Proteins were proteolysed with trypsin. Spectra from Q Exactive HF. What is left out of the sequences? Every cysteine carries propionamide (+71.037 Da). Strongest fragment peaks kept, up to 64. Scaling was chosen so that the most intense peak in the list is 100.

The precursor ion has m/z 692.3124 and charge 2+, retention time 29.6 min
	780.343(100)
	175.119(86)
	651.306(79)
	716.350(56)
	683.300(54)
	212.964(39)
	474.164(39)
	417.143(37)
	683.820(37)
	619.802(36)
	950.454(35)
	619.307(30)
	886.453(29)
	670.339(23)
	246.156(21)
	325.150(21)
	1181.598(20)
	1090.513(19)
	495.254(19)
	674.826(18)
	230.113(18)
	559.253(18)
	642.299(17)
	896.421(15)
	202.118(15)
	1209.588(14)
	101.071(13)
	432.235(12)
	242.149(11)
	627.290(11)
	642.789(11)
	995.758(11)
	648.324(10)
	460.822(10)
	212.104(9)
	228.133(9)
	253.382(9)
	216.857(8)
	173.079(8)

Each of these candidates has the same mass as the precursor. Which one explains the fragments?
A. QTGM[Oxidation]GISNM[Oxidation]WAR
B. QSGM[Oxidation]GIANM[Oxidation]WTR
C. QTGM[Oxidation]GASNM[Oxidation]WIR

A, i.e. QTGM[Oxidation]GISNM[Oxidation]WAR. Per candidate, the matched b and y ions number 6 for A, 1 for B and 3 for C.

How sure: firm
Interpreted peaks: a1 (101.07), y1 (175.12), a2 (202.12), b2-H2O (212.10), b2 (230.11), y2 (246.16), b4-NH3 (417.14), y3 (432.24), b5-NH3 (474.16), precursor-H2O²⁺ (683.30), y6-CH4SO (716.35), y6 (780.34), y8-CH4SO (886.45), y8 (950.45), y10-CH4SO (1090.51)